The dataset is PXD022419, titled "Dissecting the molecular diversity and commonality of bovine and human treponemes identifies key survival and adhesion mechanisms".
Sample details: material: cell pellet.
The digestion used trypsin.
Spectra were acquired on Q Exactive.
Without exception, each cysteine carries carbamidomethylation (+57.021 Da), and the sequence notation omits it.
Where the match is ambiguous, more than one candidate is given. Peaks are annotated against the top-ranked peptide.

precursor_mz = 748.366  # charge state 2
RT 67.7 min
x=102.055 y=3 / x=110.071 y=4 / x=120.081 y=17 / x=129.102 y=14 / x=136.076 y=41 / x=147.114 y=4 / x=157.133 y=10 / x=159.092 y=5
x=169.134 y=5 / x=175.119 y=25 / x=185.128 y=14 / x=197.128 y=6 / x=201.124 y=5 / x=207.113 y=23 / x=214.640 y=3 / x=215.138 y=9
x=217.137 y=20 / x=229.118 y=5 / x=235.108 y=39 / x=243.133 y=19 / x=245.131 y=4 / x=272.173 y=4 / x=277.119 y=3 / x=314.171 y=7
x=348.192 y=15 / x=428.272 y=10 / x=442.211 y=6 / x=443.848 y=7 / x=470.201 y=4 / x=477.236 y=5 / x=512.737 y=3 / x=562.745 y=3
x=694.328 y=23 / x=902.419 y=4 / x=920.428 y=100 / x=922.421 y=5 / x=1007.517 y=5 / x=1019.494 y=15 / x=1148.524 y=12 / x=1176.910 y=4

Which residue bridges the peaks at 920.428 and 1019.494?
The distance between the peaks is 99.066, which fits the residue mass of valine (V), 99.068.

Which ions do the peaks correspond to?
y1 +R (175.119) | y5 (694.328) | y7 +PE (920.428) | y8 +V (1019.494) | b2 +YA (235.108) | b3 +L (348.192) | b4 +E (477.236) | y7-H2O (902.419) | a2 (207.113) | internal AL-CO (157.133) | internal VP-CO (169.134) | internal AL (185.128) | internal VP (197.128) | internal EV-CO (201.124) | internal LE-CO (215.138) | internal EV (229.118) | internal LE (243.133) | internal FE (277.119) | internal ALE (314.171) | internal PEGW (470.201) | imm E (102.055) | imm F (120.081) | imm Y (136.076) | imm W (159.092)

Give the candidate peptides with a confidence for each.
YALEVPEGWFER (prob. 0.99)

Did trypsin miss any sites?
No, none.